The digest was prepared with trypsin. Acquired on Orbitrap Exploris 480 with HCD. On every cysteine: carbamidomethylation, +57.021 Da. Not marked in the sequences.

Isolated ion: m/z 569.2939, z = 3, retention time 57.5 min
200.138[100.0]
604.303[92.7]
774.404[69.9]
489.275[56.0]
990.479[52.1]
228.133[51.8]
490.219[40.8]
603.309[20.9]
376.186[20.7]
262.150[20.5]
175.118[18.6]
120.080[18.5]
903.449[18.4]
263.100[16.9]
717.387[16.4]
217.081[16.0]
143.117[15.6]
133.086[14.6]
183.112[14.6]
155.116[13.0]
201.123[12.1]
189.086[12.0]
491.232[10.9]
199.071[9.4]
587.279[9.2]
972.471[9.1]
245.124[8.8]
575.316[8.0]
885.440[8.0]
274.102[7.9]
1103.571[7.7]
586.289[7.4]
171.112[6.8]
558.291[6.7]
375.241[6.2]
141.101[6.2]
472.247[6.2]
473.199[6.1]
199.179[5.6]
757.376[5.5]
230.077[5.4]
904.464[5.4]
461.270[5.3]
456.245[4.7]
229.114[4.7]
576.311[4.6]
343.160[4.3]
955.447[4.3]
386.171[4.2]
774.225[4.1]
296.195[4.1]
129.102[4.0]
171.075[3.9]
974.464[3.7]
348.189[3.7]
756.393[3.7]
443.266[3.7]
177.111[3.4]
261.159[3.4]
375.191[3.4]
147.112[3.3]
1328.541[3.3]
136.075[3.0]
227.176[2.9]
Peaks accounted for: 120.080 Imm-F | 143.117 int. GL-CO | 171.112 int. GL | 175.118 y1 | 183.112 int. IS-H2O | 189.086 int. SE-CO | 199.071 int. SE-H2O | 199.179 int. II-CO | 200.138 a2 | 201.123 int. IS | 217.081 int. SE | 227.176 int. II | 228.133 b2 | 230.077 int. DN | 245.124 y2-NH3 | 261.159 int. IF | 262.150 y2 | 263.100 int. FD | 274.102 int. SEG | 343.160 int. LDN | 376.186 int. IFD | 456.245 int. LDNL | 472.247 y4-NH3 | 473.199 b4-NH3 | 489.275 y4 | 575.316 a5 | 586.289 b5-NH3 | 587.279 y5-NH3 | 603.309 b5 | 604.303 y5 | 717.387 y6 | 756.393 y7-H2O | 757.376 y7-NH3 | 774.404 y7 | 885.440 y8-H2O | 903.449 y8 | 972.471 b9-NH3 | 990.479 y9 | 1103.571 y10
Peptide: NIFDIISEGLDNLSR
Confidence in the match: 0.99
Alternative assignments: -
Elemental formula: C74H120N20O26; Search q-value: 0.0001; Precursor neutral mass: 1704.860 Da; Stretches of unproven order: N1-I2, F3-I5, N12-L13